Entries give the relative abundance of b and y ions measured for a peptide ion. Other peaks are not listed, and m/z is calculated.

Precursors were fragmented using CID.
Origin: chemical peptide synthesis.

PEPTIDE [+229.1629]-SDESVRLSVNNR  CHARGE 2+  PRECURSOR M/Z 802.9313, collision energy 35
289.162 3 y2
317.202 2 b1
351.698 1 y6 2+
403.205 3 y3
432.229 41 b2
452.240 1 b6 2+
479.283 1 y8 2+
502.273 2 y4
522.799 14 y9 2+
552.298 2 b8 2+
561.272 15 b3
587.320 100 y10 2+
589.305 9 y5
601.833 2 b9 2+
644.834 9 y11 2+
648.304 5 b4
658.854 4 b10 2+
702.389 17 y6
715.875 22 b11 2+
747.372 5 b5
858.490 2 y7
903.473 7 b6
957.559 2 y8
1016.557 3 b7
1044.591 9 y9
1103.589 1 b8
1173.633 14 y10
1202.658 2 b9
1316.701 4 b10
1430.744 15 b11

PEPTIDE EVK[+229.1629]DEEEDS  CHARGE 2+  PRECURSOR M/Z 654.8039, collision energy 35
221.077 7 y2
229.118 1 b2
350.119 6 y3
351.205 1 b4 2+
479.162 6 y4
480.248 6 b6 2+
540.748 6 y7 2+
544.769 39 b7 2+
586.376 12 b3
590.283 2 y8 2+
602.283 100 b8 2+
608.205 2 y5
701.403 6 b4
723.232 3 y6
830.446 9 b5
959.488 13 b6
1080.489 7 y7
1088.531 5 b7

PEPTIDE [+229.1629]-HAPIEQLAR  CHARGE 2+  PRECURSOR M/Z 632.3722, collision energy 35
246.156 1 y2
324.705 2 b4 2+
359.240 2 y3
367.229 55 b1
389.226 5 b5 2+
438.266 66 b2
453.256 40 b6 2+
487.299 36 y4
509.798 16 b7 2+
535.319 1 b3
545.316 7 b8 2+
616.341 6 y5
648.403 6 b4
729.425 2 y6
777.446 29 b5
826.478 100 y7
897.515 70 y8
905.504 8 b6
1018.588 7 b7
1089.625 18 b8